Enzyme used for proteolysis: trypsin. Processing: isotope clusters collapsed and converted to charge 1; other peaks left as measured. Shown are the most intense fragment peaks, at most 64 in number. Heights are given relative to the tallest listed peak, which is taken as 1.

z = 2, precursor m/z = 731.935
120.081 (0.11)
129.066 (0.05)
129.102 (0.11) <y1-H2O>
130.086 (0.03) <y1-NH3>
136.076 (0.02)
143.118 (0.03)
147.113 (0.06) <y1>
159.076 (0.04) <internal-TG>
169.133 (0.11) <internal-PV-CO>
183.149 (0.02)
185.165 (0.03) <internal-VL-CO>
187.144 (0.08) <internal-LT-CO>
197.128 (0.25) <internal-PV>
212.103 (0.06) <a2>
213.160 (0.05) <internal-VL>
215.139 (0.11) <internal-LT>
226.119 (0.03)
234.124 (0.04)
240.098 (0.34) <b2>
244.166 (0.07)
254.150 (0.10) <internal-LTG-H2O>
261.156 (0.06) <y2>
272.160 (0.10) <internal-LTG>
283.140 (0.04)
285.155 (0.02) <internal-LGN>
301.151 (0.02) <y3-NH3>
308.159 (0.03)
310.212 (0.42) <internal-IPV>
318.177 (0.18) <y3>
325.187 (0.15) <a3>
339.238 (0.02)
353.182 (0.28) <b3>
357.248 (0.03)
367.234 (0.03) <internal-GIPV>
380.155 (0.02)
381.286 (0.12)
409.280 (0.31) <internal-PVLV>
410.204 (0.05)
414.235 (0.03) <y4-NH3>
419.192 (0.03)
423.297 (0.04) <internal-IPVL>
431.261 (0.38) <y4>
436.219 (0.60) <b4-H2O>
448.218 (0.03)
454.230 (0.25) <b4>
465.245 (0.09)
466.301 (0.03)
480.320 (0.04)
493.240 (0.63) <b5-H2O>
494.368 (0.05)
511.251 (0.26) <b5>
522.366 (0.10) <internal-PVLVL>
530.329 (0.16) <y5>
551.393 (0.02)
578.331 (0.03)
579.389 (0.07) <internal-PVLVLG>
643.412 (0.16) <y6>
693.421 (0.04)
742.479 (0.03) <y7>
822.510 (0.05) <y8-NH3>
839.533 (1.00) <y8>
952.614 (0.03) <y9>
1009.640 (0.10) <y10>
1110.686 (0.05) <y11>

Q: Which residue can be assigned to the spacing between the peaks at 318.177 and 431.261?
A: The interval measures 113.084 and matches leucine or isoleucine (L/I), residue mass 113.084.

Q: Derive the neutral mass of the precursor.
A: 1461.855 Da, found by subtracting 1.00728 from the m/z and multiplying the difference by 2.

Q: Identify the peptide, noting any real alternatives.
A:
1. [Gln->pyro-Glu]-QQLTGIPVLVLGNK (99%)

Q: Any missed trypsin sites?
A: There are none.